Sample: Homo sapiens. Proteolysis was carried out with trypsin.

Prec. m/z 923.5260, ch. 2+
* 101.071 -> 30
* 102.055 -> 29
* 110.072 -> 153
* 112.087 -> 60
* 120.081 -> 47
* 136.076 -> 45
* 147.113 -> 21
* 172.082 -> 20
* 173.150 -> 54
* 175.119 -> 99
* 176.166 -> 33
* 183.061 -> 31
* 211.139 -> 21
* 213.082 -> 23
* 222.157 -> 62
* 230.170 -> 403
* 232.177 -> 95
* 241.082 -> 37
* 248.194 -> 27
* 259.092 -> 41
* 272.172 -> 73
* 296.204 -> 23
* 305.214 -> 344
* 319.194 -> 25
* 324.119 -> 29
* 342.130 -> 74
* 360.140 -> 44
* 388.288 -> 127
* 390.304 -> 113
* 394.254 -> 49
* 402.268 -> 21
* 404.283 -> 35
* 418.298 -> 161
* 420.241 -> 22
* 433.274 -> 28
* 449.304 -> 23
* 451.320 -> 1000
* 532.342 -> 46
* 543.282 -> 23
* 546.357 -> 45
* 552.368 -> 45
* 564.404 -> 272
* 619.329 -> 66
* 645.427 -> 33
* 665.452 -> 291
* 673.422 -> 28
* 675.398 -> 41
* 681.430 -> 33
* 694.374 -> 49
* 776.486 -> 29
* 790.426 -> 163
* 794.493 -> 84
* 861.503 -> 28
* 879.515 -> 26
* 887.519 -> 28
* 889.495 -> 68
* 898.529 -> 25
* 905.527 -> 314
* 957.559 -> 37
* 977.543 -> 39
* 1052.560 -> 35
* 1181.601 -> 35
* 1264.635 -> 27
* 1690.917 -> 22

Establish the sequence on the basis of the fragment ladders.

A precursor at m/z 923.5260 with charge 2+ means a neutral mass of 1845.037 Da.

Start at 19.018 (water plus a proton) and follow the y series from the C-terminus:
y1 451.320: +432.302 = K(+304.21)
y2 564.404: +113.084 = L/I
y3 665.452: +101.048 = T
y4 794.493: +129.041 = E
y5 957.559: +163.066 = Y
Last y ion to whole peptide (MH+): 888.49 = a stretch that the mass alone does not identify

Start at 1.007 (a proton) and follow the b series from the N-terminus:
b1 418.298: +417.291 = L/I with the terminal +304.21
b2 546.357: +128.059 = Q
b3 675.398: +129.041 = E
b4 790.426: +115.028 = D
b5 889.495: +99.069 = V
b6 1052.560: +163.065 = Y
b7 1181.601: +129.041 = E
From the last b ion to the whole peptide (MH+ - H2O): 646.43 = a stretch that the mass alone does not identify

Answer: the peptide is (+304.21)-IQEDVYETLK(+304.21), with calculated mass 1845.038 Da. Caveat: nothing in these steps tells L from I.

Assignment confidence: 99%
Assigned peaks:
| m/z | ion |
|---|---|
| 451.320 | y1 |
| 564.404 | y2 |
| 665.452 | y3 |
| 794.493 | y4 |
| 957.559 | y5 |
| 418.298 | b1 |
| 546.357 | b2 |
| 675.398 | b3 |
| 790.426 | b4 |
| 889.495 | b5 |
| 1052.560 | b6 |
| 1181.601 | b7 |
| 776.486 | y4-H2O |
| 1264.635 | b8-H2O |
| 390.304 | a1 |
| 861.503 | a5 |
| 101.071 | Imm-Q |
| 102.055 | Imm-E |
| 136.076 | Imm-Y |
| 305.214 | intact tag |